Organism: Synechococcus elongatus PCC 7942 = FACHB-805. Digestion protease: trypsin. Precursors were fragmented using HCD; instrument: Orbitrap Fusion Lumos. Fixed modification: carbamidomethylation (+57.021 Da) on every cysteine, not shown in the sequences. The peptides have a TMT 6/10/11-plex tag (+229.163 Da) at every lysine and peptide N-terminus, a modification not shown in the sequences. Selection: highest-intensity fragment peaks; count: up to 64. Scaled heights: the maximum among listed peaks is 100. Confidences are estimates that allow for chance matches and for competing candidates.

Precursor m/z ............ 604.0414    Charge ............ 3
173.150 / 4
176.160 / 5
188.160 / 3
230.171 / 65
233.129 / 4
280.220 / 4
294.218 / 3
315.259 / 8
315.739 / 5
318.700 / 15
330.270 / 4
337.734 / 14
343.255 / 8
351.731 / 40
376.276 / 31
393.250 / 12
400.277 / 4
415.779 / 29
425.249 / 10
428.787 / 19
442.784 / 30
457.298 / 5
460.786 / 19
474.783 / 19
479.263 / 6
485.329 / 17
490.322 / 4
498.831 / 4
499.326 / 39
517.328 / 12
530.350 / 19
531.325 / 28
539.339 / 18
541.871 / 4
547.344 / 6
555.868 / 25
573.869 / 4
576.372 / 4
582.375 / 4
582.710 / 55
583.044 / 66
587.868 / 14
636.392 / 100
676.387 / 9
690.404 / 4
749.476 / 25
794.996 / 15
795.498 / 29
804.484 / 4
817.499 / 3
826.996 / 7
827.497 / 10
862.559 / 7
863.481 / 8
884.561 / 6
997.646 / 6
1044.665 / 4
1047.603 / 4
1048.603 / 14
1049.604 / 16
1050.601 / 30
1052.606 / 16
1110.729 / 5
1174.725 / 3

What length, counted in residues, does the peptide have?
It contains 9 residues.

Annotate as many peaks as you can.
* 376.28 = y1
* 539.34 = y2
* 636.39 = y3
* 318.70 = y3++
* 749.48 = y4
* 862.56 = y5
* 294.22 = b1++
* 351.73 = b2++
* 425.25 = b3++
* 474.78 = b4++
* 531.33 = b5++
* 1174.73 = b6
* 587.87 = b6++
* 1044.67 = y7-CH4SO
* 884.56 = b4-CH4SO
* 997.65 = b5-CH4SO
* 1110.73 = b6-CH4SO
* 582.71 = parent-CH4SO+++
* 230.17 = whole tag
* 583.04 = parent-CH4SO+++ 13C

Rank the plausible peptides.
KDM(ox)VILPYK [0.99]

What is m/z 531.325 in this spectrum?
That's b5++ at m/z 531.325, in other words the first 5 residues (KDMVI), charge 2+.

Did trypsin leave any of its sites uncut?
No cut occurred after K1, so the count is 1.